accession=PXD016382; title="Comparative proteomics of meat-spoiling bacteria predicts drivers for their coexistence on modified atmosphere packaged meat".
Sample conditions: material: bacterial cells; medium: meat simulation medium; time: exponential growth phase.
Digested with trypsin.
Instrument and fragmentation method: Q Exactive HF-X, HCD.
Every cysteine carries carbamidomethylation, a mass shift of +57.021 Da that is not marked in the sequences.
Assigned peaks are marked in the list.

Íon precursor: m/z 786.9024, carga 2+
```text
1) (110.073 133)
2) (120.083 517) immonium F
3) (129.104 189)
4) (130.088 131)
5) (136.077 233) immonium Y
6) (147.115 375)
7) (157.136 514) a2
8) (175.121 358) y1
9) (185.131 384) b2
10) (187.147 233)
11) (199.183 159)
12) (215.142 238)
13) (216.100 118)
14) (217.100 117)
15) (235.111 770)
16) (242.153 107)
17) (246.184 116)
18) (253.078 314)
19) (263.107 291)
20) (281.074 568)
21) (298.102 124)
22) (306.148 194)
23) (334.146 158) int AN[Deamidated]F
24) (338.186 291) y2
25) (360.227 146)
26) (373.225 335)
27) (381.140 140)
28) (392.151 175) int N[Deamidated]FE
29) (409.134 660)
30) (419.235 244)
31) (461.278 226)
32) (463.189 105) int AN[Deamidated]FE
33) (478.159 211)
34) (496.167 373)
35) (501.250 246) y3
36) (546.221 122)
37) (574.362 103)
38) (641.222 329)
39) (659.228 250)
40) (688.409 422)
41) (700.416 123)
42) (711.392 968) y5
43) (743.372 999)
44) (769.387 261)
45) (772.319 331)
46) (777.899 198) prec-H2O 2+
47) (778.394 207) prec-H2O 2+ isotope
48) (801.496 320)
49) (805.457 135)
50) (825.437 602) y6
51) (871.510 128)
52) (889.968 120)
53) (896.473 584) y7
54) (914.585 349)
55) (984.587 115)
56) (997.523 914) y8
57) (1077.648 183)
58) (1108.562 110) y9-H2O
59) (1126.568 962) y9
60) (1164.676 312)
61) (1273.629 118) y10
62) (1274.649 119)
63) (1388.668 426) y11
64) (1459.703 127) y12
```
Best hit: IAN[Deamidated]FETANPLYYR, probability 0.99
Mods: deamidation on N3
Molecular formula: C73H105N17O22
Theoretical neutral mass: 1571.7620 Da
Mass error: +17.9 ppm
Matched intensity: 42%
Bond coverage: 11 of 12
Neutral mass: 1571.790 Da
Order not fixed by the main ion series: P9-L10